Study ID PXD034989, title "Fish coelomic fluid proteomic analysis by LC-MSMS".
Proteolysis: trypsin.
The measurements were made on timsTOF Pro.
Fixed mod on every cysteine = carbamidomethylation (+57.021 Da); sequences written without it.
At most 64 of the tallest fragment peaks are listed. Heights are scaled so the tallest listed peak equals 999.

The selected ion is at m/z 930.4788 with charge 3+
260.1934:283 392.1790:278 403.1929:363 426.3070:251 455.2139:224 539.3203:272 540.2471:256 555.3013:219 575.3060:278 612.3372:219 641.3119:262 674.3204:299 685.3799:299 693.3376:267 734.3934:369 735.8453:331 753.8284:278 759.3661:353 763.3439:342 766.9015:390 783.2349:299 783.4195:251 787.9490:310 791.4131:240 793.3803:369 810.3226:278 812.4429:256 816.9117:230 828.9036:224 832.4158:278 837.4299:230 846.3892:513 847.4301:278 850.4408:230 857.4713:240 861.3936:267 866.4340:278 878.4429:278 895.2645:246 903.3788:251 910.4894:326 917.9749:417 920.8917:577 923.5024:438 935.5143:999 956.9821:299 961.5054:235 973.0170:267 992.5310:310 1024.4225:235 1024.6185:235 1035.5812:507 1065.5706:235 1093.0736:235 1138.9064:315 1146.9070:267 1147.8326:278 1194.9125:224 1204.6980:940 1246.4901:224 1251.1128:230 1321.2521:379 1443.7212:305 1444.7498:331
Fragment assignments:
y2	260.19
y8	935.51
y11	1204.70
b3	392.18
b7	846.39
Top candidate: YVEPIEDVPCGNIVGLVGVDQYLIK, 60%; alternatively other, 40%